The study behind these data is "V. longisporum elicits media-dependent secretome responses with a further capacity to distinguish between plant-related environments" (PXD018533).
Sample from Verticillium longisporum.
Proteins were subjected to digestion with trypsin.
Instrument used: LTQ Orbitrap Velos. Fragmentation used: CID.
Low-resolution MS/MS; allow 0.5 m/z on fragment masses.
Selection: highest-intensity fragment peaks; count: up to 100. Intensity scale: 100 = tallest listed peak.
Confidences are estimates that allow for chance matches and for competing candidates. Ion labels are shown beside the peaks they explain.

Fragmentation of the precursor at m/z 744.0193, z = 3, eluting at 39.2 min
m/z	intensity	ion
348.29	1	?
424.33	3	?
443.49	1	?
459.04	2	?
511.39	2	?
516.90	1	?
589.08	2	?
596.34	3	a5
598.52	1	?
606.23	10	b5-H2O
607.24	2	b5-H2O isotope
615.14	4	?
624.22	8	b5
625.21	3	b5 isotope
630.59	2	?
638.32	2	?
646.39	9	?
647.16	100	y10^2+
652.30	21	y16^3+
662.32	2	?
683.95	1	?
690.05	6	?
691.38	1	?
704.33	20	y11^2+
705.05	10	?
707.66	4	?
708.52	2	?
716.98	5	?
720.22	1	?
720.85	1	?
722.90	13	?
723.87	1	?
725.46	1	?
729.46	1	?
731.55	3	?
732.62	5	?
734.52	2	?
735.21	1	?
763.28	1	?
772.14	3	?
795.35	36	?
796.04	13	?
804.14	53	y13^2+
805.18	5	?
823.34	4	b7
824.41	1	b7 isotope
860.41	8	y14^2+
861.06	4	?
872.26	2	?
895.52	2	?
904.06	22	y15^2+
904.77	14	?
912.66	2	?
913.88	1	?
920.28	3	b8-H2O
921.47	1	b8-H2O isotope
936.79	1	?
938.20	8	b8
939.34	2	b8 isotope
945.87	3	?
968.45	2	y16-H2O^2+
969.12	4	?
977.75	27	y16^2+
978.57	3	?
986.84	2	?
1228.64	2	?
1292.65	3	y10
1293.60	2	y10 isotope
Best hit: YLM(+15.99)SLQADPYM(+15.99)FHQANLR
ID confidence: confident
Modifications: oxidation on M3 and oxidation on M11 | Formula: C99H148N26O29S2 | Matched intensity: 62% | Bonds covered: 6 of 17 | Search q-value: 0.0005